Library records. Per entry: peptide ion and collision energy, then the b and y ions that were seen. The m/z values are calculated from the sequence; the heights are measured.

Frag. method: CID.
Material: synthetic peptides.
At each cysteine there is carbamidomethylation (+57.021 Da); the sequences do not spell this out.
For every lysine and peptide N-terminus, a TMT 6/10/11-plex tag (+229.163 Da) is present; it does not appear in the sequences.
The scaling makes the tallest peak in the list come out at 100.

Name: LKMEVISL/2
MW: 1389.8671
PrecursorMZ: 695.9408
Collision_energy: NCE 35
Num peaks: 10
343.254 2 b1
480.801 60 b4++
530.335 86 b5++
586.878 100 b6++
630.393 47 b7++
831.553 2 b3
960.595 5 b4
1048.627 4 y7
1059.664 8 b5
1172.748 4 b6

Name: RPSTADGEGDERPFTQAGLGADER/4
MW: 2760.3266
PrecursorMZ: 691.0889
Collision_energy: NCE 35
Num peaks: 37
304.162 39 y2
429.238 47 b6++
458.728 4 y9++
473.244 4 y13+++
500.913 5 b12+++
522.270 9 b8++
547.247 4 y5
573.608 2 y16+++
582.786 2 y11++
608.294 100 b10++
616.622 2 y17+++
631.312 4 y12++
635.629 4 y18+++
658.655 14 b16+++
660.331 7 y6
671.404 5 b4
672.815 12 b11++
673.972 4 y19+++
682.334 11 b17+++
709.363 4 y13++
717.353 4 y7
739.036 14 b19+++
742.441 5 b5
750.866 2 b12++
773.884 74 y14++
788.390 5 y8
820.065 2 b22+++
857.468 4 b6
859.908 7 y16++
863.079 11 b23+++
916.448 2 y9
924.430 4 y17++
952.940 26 y18++
987.479 4 b16++
1043.532 2 b8
1051.509 5 b18++
1108.051 2 b19++

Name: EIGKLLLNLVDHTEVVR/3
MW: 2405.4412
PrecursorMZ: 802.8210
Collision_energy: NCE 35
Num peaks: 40
359.213 8 b1
370.706 1 y6++
373.256 5 y3
443.792 10 b4++
472.297 4 b2
500.334 21 b5++
502.298 3 y4
529.318 2 b3
556.876 35 b6++
591.317 2 y10++
603.346 7 y5
613.418 34 b7++
647.859 2 y11++
670.439 42 b8++
704.401 2 y12++
726.981 48 b9++
740.405 80 y6
760.943 1 y13++
776.516 21 b10++
834.029 100 b11++
855.432 21 y7
886.576 3 b4
902.558 6 b12++
939.572 3 y14++
953.082 3 b13++
954.500 21 y8
968.083 11 y15++
999.660 3 b5
1017.604 14 b14++
1024.625 14 y16++
1067.584 17 y9
1112.744 4 b6
1116.672 17 b16++
1181.627 16 y10
1225.828 3 b7
1294.711 10 y11
1339.871 2 b8
1407.795 3 y12
1520.880 1 y13
1667.051 2 b11

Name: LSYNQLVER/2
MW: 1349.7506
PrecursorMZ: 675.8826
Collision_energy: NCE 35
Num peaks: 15
304.162 4 y2
343.254 36 b1
403.230 6 y3
430.286 25 b2
516.314 7 y4
593.350 20 b3
644.373 10 y5
707.393 16 b4
758.416 16 y6
835.451 53 b5
921.479 22 y7
948.535 51 b6
1008.511 100 y8
1047.604 43 b7
1176.646 68 b8

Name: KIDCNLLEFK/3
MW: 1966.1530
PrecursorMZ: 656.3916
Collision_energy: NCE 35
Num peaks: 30
294.218 5 b1++
326.697 2 y3++
350.760 4 b2++
376.276 36 y1
408.273 86 b3++
439.781 3 y5++
488.289 9 b4++
496.803 4 y6++
523.344 46 y2
545.310 79 b5++
576.818 4 y7++
587.428 51 b1
601.852 100 b6++
634.331 65 y8++
658.394 7 b7++
690.873 7 y9++
700.512 5 b2
722.915 45 b8++
765.471 39 y4
796.450 15 b9++
815.539 10 b3
878.555 11 y5
975.570 2 b4
992.598 3 y6
1089.613 3 b5
1152.628 19 y7
1202.697 2 b6
1267.655 3 y8
1315.781 1 b7
1380.740 1 y9

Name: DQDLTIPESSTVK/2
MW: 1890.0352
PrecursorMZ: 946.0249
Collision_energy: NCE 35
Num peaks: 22
345.197 5 b1
376.276 11 y1
473.256 4 b2
475.344 4 y2
576.392 3 y3
588.283 42 b3
663.424 4 y4
701.367 12 b4
750.456 14 y5
802.414 30 b5
879.498 2 y6
915.498 50 b6
976.551 100 y7
1089.635 12 y8
1141.594 5 b8
1190.683 11 y9
1303.767 24 y10
1315.658 1 b10
1416.706 1 b11
1418.794 2 y11
1515.774 3 b12
1546.853 2 y12

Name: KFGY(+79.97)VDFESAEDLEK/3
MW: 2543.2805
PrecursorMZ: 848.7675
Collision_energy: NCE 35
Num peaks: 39
294.218 3 b1++
367.218 5 y4++
376.276 67 y1
396.263 3 b3++
431.740 3 y5++
505.318 26 y2
510.774 1 y7++
517.777 11 b4++
567.312 27 b5++
575.295 9 y8++
587.428 8 b1
618.402 37 y3
624.825 100 b6++
648.830 5 y9++
698.359 27 b7++
706.343 9 y10++
733.429 43 y4
734.497 17 b2
755.877 12 y11++
762.881 36 b8++
791.518 16 b3
806.397 36 b9++
841.915 1 b10++
862.472 22 y5
877.392 5 y12++
906.437 50 b11++
933.509 20 y6
963.950 47 b12++
979.437 2 y14++
1020.541 54 y7
1034.548 5 b4
1085.013 16 b14++
1133.616 5 b5
1149.584 12 y8
1248.643 5 b6
1296.652 24 y9
1395.711 3 b7
1411.679 3 y10
1524.754 3 b8

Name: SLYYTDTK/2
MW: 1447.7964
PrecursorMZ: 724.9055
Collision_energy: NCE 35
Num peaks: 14
317.202 6 b1
376.276 13 y1
430.286 9 b2
477.323 54 y2
592.350 5 y3
593.350 17 b3
693.398 100 y4
756.413 8 b4
856.461 12 y5
857.461 9 b5
972.488 41 b6
1019.525 13 y6
1073.535 5 b7
1132.609 6 y7

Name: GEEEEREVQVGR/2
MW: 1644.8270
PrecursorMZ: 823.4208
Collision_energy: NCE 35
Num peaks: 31
287.192 6 b1
331.209 6 y3
416.234 32 b2
422.243 8 y7++
459.267 9 y4
480.235 5 b6++
486.765 10 y8++
544.757 14 b7++
545.277 67 b3
551.286 17 y9++
558.336 64 y5
594.291 10 b8++
615.807 62 y10++
658.320 22 b9++
674.319 100 b4
680.329 10 y11++
687.378 64 y6
707.854 23 b10++
736.365 67 b11++
803.362 94 b5
843.480 47 y7
959.463 23 b6
972.522 62 y8
1088.506 42 b7
1101.565 21 y9
1187.574 17 b8
1230.607 15 y10
1315.633 15 b9
1359.650 1 y11
1414.701 7 b10
1471.723 40 b11

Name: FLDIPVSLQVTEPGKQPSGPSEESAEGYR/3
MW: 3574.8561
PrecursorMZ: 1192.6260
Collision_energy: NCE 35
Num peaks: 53
377.239 5 b1
395.204 5 y3
490.323 5 b2
524.246 1 y4
595.283 2 y5
605.350 71 b3
682.315 9 y6
683.299 1 y13++
718.434 33 b4
811.358 5 y7
815.486 3 b5
914.555 9 b6
925.958 2 y15++
940.401 2 y8
954.468 2 y16++
1001.587 6 b7
1002.995 87 y17++
1042.114 15 b15++
1067.516 7 y18++
1106.143 28 b16++
1114.671 7 b8
1118.040 9 y19++
1124.485 6 y10
1154.669 3 b17++
1167.574 5 y20++
1181.507 4 y11
1226.696 2 b19++
1231.604 7 y21++
1242.729 6 b9
1268.539 3 y12
1288.146 5 y22++
1318.739 1 b21++
1331.661 6 y23++
1341.798 7 b10
1365.592 38 y13
1381.196 2 y24++
1383.260 4 b22++
1429.722 83 y25++
1442.846 4 b11
1447.781 8 b23++
1486.264 100 y26++
1491.297 3 b24++
1493.650 11 y14
1526.816 3 b25++
1543.778 19 y27++
1571.888 25 b12
1591.337 21 b26++
1600.320 18 y28++
1619.848 1 b27++
1668.941 1 b13
1701.380 10 b28++
1850.908 1 y15
1907.930 2 y16

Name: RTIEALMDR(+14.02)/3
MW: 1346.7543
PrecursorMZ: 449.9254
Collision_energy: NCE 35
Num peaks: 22
189.135 28 y1
193.639 2 b1++
244.163 3 b2++
300.705 1 b3++
304.162 3 y2
365.226 18 b4++
386.271 3 b1
400.745 6 b5++
431.229 8 y7++
435.202 26 y3
457.287 10 b6++
487.319 3 b2
522.807 10 b7++
548.286 8 y4
580.321 100 b8++
600.403 2 b3
619.323 12 y5
729.446 1 b4
748.366 3 y6
800.483 1 b5
861.450 2 y7
913.567 2 b6

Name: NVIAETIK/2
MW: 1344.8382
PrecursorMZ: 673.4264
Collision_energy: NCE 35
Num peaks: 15
344.213 71 b1
376.276 62 y1
443.282 77 b2
489.360 21 y2
501.823 2 y7++
556.366 72 b3
590.407 59 y3
627.403 50 b4
719.450 43 y4
756.445 59 b5
790.487 99 y5
857.493 27 b6
903.571 100 y6
970.577 13 b7
1002.640 30 y7

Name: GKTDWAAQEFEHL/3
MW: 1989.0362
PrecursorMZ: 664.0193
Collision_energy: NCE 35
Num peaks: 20
269.161 11 y2
373.252 1 b3++
398.203 1 y3
430.766 96 b4++
523.805 6 b5++
545.272 8 y4
559.324 13 b6++
594.843 13 b7++
644.450 1 b2
723.393 52 b9++
796.927 30 b10++
852.433 4 y12++
860.524 8 b4
861.449 100 b11++
873.410 3 y7
929.978 3 b12++
944.447 1 y8
1117.641 1 b6
1130.526 13 y9
1188.678 3 b7